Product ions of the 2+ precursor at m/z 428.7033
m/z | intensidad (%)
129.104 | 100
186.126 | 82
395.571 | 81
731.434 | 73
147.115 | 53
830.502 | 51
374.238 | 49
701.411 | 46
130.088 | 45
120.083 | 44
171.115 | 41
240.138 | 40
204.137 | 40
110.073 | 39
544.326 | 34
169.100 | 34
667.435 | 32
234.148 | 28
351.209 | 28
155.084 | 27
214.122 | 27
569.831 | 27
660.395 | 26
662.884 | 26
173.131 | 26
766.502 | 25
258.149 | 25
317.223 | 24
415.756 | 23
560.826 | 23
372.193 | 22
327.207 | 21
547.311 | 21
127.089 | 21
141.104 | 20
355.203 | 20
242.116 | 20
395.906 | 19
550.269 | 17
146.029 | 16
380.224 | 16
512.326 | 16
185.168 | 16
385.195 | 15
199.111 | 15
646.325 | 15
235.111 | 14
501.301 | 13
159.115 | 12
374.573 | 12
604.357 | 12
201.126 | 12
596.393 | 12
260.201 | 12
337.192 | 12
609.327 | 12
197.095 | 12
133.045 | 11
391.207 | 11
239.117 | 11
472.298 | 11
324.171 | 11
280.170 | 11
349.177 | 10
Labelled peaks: 147.115 y1 +K; 234.148 y2 +S; 349.177 y3 +D; 609.327 y5 +FL; 130.088 y1-17; 133.045 a1; 120.083 Imm-F
Leading candidate: C(cam)SFLDSK
Match probability: 90%
Formula: C36H57N9O13S; Calculated mass: 855.3797 Da; From protein: Pentapeptide repeat-containing protein (CKN69_12310, A0A7Z8G3Y0); Position in protein: 92-98; Organism: Carnobacterium divergens; Order not fixed by the main ion series: C1-S2, F3-L4

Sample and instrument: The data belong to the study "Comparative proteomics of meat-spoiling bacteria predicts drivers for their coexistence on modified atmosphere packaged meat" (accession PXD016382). Conditions of this sample: material: bacterial cells; medium: meat simulation medium; time: exponential growth phase. Proteolysis was carried out with trypsin. MS/MS on Q Exactive HF-X, fragmentation by HCD.